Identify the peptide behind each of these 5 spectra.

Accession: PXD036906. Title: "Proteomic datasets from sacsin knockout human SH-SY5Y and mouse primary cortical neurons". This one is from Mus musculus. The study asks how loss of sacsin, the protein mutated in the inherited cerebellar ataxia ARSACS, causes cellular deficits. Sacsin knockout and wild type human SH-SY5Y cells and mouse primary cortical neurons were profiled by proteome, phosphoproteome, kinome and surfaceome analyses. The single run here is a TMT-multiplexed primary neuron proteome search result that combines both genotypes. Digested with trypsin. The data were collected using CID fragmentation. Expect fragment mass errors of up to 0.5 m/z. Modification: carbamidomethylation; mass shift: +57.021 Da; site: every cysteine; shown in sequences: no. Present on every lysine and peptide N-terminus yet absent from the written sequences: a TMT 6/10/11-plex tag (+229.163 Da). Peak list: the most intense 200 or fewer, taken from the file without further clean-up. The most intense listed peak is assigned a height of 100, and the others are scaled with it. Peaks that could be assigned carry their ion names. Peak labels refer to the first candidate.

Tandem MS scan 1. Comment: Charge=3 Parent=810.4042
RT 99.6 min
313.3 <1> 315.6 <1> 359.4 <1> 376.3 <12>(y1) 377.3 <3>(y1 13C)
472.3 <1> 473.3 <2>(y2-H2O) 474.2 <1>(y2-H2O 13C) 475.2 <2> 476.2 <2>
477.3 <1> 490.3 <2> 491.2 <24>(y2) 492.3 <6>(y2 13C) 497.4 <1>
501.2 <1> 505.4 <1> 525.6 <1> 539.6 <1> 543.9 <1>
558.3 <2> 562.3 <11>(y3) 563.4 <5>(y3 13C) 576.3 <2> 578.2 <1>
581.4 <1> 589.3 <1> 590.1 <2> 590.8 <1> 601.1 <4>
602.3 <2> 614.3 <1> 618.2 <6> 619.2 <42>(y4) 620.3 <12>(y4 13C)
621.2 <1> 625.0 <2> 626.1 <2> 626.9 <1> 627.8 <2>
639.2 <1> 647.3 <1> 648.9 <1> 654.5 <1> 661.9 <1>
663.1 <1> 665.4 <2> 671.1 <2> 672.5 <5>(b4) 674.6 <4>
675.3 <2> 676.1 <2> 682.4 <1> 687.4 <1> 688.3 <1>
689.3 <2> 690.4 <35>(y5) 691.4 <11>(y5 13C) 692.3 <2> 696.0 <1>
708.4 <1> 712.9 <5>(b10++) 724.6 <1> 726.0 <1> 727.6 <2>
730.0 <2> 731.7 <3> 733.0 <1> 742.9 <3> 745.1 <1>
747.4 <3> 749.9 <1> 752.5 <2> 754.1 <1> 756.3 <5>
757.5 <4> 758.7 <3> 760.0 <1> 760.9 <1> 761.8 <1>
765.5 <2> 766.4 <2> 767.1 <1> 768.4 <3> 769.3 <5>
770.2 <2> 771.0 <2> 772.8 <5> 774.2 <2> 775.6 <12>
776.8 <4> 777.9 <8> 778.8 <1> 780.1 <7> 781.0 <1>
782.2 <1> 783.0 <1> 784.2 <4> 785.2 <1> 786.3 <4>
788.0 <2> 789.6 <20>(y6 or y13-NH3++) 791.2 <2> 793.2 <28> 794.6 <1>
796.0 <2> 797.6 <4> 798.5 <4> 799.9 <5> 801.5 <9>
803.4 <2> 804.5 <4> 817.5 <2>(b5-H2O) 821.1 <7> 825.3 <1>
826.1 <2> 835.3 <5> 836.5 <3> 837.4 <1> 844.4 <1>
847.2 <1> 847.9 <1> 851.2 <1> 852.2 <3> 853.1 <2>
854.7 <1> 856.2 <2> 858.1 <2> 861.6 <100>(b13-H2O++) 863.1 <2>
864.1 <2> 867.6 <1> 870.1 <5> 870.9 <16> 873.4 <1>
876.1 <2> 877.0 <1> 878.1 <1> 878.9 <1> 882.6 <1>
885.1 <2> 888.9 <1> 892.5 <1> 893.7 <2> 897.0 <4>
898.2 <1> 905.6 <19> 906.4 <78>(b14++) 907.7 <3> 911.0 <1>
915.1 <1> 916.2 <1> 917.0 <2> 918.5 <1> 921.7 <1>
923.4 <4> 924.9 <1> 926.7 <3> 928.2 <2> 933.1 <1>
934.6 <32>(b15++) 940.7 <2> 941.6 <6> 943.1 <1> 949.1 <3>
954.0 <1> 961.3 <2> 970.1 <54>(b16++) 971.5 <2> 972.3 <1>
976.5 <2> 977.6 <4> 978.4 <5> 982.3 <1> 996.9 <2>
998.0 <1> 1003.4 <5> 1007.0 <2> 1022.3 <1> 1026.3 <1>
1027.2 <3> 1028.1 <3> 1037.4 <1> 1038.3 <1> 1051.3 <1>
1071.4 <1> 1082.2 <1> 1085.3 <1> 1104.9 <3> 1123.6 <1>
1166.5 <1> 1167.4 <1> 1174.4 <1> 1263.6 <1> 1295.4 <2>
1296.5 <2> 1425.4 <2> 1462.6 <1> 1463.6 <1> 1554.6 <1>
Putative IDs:
#1 LESLYSDEEEESVAGADK - very high, 99%
PTMs: only the fixed ones
Share of listed intensity explained: 52%
Cleavages seen: 7 of 17
Order taken from the database: L1-L4, Y5-E10, E11-V13

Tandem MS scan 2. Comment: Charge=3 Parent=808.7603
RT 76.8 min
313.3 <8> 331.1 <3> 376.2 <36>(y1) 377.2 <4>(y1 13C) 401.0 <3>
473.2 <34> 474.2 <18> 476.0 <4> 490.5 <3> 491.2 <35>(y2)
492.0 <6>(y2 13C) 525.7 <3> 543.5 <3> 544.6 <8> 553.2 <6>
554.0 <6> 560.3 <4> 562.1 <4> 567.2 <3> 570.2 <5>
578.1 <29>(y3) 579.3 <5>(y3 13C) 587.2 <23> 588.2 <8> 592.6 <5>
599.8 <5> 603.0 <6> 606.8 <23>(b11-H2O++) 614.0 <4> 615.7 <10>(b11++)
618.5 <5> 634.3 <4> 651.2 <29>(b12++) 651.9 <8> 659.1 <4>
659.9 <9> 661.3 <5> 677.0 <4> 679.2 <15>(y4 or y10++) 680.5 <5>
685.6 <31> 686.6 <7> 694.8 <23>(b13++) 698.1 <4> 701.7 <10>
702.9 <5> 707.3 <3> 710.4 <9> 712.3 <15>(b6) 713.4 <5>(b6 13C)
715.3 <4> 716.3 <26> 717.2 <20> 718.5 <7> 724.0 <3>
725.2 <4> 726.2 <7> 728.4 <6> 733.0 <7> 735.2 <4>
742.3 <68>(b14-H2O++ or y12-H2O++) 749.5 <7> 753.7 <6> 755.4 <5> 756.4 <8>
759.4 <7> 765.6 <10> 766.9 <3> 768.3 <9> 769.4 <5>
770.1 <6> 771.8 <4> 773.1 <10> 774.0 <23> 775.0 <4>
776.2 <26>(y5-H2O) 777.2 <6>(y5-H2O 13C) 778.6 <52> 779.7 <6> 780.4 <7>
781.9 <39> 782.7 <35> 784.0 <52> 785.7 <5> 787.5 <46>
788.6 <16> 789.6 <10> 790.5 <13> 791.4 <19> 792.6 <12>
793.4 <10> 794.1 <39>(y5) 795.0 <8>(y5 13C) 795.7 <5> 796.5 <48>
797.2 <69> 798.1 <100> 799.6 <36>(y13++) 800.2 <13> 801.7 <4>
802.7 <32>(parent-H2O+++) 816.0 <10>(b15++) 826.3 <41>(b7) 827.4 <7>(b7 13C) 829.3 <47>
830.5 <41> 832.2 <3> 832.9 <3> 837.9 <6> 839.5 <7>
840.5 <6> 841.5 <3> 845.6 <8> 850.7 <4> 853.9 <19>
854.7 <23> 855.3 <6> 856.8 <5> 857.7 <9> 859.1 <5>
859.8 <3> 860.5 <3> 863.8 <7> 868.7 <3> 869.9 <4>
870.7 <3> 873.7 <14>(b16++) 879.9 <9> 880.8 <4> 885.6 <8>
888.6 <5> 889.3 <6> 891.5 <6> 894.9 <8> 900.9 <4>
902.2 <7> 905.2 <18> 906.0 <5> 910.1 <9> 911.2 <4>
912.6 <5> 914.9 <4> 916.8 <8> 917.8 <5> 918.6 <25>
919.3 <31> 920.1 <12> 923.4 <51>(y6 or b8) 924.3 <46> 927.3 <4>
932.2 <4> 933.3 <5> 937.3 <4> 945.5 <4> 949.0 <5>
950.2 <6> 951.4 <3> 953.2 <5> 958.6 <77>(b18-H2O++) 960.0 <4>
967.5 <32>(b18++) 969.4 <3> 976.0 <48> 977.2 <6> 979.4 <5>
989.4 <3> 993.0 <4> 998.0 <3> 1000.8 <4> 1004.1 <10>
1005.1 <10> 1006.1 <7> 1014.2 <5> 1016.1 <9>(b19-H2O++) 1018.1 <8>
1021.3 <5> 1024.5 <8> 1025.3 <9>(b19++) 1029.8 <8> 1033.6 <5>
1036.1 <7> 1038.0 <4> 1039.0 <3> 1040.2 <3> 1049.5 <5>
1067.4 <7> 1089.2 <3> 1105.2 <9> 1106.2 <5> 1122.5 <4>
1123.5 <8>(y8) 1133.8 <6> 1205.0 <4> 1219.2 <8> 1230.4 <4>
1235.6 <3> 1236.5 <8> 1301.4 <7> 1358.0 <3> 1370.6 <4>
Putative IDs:
#1 LGAGALNPGSYASLEDTSDK - very high, 99%
PTMs: only the fixed ones
Share of listed intensity explained: 29%
Cleavages seen: 10 of 19
Order taken from the database: L1-L6, P8-Y11, L14-E15

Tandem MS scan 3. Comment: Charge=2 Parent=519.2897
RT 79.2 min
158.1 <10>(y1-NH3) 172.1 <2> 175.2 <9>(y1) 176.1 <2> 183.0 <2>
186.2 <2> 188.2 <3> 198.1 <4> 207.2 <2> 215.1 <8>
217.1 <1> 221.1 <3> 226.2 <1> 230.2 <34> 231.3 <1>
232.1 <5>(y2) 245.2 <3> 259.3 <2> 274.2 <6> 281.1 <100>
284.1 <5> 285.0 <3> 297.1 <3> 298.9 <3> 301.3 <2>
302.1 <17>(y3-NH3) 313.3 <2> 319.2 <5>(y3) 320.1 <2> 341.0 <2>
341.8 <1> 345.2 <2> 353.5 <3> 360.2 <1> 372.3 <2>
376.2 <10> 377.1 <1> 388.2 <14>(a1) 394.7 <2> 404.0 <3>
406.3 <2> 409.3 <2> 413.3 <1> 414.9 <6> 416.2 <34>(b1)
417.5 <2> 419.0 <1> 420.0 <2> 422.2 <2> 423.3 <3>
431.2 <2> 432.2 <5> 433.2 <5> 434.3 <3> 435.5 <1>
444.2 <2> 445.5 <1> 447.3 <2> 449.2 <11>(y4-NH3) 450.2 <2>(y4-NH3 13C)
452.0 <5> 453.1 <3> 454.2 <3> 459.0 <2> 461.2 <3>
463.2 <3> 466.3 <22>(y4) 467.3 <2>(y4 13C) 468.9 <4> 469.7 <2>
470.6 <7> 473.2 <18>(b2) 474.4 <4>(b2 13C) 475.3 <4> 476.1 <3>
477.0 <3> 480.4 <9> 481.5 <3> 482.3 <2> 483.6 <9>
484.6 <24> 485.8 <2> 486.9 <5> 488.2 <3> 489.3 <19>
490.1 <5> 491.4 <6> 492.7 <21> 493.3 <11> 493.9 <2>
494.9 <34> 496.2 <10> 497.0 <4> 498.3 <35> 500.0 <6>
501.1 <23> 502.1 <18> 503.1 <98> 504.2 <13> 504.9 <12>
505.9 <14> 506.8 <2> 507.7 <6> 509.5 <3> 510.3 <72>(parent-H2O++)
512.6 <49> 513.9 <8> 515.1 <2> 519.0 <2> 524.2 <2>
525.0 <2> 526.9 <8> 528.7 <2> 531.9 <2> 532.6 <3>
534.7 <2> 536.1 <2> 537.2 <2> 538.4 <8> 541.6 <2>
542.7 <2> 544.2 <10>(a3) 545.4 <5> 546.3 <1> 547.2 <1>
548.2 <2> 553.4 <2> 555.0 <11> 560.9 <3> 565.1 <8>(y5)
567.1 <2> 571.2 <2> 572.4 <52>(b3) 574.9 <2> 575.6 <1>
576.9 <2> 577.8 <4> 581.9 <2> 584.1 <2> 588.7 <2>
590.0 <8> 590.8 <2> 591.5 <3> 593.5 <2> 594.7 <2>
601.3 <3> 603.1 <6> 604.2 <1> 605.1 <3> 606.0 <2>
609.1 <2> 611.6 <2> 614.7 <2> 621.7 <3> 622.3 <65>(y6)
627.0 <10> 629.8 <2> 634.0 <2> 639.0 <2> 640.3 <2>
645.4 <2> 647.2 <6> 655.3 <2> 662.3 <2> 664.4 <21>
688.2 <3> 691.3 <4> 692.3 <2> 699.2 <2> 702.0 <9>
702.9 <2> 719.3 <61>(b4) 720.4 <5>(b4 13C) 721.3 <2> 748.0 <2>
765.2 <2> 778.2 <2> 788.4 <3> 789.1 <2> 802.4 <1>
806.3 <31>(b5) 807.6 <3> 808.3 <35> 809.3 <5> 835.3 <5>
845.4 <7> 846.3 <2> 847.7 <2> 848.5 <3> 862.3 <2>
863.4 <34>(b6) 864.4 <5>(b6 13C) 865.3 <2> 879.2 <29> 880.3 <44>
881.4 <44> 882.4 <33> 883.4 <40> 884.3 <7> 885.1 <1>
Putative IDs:
#1 WGVFSGR - very high, 99%
PTMs: only the fixed ones
Share of listed intensity explained: 29%
Cleavages seen: 6 of 6
Order taken from the database: none

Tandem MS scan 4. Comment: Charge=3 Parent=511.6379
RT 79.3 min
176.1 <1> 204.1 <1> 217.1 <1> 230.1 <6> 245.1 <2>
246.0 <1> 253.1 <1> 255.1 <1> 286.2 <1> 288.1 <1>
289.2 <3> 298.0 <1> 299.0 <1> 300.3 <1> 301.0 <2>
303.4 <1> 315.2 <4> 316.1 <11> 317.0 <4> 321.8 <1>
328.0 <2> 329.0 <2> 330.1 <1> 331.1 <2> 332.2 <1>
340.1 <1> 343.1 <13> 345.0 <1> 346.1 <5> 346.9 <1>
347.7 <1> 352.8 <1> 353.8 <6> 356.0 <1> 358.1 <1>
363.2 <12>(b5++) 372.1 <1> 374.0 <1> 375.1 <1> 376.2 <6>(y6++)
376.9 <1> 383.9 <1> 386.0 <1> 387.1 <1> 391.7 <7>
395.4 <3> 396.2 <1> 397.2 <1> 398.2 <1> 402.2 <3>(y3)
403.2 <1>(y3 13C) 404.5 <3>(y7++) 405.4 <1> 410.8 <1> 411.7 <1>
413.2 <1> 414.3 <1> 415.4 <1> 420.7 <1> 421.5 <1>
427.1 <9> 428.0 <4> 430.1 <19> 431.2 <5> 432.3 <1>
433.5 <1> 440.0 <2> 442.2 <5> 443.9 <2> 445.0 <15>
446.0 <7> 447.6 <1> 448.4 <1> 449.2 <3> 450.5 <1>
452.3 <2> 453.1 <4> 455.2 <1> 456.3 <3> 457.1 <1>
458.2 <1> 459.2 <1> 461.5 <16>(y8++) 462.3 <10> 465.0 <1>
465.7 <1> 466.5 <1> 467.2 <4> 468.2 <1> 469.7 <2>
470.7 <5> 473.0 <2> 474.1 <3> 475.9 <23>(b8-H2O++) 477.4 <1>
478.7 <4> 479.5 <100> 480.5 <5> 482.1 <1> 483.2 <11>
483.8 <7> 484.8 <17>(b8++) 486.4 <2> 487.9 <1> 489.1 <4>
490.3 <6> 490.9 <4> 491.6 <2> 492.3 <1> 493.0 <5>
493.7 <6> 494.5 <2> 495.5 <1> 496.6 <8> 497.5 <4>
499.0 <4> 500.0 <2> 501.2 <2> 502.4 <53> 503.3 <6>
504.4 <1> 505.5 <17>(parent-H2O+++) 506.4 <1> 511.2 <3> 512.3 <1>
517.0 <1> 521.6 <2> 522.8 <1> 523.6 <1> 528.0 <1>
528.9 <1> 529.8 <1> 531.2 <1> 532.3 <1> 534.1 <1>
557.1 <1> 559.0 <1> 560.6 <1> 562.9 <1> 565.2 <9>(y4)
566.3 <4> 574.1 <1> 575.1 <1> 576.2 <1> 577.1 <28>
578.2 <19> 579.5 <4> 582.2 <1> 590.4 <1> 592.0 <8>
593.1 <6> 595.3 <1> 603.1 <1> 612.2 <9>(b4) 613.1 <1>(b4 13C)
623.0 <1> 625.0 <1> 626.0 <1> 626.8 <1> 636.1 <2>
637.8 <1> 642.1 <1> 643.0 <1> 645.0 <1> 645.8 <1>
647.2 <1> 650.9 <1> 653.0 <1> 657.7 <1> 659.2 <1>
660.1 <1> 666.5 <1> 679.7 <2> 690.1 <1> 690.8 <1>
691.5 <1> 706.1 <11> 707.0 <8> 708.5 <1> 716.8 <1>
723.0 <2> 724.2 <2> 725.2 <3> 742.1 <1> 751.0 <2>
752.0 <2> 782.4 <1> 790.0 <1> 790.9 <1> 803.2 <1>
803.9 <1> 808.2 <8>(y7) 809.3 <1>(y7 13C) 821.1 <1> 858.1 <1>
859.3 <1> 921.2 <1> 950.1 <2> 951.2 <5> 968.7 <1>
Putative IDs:
#1 GVLILGDAYNLR - high, 90%
PTMs: only the fixed ones
Share of listed intensity explained: 17%
Cleavages seen: 5 of 11
Order taken from the database: G1-I4, D7-A8, N10-R12

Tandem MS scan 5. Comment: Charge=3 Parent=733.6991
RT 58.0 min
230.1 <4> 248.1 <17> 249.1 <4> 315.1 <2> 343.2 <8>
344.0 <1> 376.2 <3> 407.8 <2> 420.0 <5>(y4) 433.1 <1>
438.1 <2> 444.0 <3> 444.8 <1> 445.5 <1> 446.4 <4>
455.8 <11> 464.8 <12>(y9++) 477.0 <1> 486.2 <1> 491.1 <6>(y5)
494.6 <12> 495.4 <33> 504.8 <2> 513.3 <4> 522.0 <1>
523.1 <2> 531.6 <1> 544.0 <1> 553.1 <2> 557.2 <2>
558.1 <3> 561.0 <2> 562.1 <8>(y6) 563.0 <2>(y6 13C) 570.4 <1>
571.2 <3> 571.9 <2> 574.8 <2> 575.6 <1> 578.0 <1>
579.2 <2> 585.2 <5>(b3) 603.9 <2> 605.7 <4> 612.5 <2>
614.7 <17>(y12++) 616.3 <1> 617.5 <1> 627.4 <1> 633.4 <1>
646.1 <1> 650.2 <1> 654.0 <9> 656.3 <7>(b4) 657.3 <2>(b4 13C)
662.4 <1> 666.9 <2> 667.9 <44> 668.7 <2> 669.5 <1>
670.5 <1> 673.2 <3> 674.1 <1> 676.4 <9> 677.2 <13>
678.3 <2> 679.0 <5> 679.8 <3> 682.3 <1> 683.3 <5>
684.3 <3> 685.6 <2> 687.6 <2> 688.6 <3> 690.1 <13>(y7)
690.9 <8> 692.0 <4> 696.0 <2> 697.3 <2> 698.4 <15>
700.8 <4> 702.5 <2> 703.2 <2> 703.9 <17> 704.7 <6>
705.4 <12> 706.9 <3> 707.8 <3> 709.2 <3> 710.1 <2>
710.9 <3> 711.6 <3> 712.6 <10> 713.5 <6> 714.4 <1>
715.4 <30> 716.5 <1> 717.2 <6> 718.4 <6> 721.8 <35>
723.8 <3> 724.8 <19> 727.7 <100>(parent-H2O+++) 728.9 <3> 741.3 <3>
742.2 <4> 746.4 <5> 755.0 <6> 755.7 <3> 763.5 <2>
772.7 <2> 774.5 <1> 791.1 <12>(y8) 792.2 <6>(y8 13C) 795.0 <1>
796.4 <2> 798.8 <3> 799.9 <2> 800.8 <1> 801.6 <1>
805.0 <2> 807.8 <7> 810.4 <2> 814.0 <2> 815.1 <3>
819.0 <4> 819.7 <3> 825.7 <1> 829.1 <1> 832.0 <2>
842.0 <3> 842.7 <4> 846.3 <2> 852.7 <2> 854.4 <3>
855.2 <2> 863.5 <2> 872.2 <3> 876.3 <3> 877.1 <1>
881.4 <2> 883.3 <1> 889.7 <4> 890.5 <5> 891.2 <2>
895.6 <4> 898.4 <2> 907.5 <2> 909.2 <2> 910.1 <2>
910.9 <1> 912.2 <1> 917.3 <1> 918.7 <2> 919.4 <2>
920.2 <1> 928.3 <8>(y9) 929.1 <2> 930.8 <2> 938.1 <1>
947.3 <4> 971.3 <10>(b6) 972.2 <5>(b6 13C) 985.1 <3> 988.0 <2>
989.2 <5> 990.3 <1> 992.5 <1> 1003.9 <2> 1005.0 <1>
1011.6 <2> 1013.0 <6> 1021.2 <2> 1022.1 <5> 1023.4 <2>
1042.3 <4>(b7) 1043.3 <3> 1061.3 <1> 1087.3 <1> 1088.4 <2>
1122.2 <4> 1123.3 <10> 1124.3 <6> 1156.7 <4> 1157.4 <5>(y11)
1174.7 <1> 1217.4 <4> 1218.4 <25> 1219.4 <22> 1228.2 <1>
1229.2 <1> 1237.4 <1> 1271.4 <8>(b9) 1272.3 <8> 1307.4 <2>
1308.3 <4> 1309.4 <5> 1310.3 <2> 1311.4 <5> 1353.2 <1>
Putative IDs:
#1 ILEAWEANDHTQAAGGMR - very high, 99%
PTMs: only the fixed ones
Share of listed intensity explained: 23%
Cleavages seen: 10 of 17
Order taken from the database: I1-E3, W5-E6, N8-D9, G15-R18